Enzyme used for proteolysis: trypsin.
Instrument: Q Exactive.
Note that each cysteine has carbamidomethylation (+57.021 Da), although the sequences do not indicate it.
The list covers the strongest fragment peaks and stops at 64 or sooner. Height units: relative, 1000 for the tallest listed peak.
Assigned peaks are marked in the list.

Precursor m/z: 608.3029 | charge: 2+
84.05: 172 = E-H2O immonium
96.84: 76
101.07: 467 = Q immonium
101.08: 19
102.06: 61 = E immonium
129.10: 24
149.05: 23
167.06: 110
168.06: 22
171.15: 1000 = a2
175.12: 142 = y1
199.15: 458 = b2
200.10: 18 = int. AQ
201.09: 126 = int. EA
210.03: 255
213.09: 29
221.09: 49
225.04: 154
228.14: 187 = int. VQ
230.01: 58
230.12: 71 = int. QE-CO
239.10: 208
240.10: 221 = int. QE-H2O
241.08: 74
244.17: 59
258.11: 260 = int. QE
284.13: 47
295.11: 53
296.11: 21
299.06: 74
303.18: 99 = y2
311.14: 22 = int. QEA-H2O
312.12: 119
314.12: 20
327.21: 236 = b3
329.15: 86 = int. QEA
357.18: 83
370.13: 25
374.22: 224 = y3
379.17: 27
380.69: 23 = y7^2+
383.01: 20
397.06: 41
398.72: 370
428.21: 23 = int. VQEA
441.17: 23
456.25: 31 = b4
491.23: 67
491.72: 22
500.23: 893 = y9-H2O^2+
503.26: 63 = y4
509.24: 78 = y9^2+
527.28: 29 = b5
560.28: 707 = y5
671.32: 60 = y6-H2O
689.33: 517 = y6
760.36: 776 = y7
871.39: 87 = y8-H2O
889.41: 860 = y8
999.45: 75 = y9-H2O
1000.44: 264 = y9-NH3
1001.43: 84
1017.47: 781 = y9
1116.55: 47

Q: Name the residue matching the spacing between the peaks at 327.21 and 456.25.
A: The residue mass of glutamate (E) is 129.04, which matches the gap of 129.04.

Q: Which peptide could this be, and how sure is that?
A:
1. VVQEAEGEAQR (prob. 99%)

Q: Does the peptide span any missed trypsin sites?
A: No, none.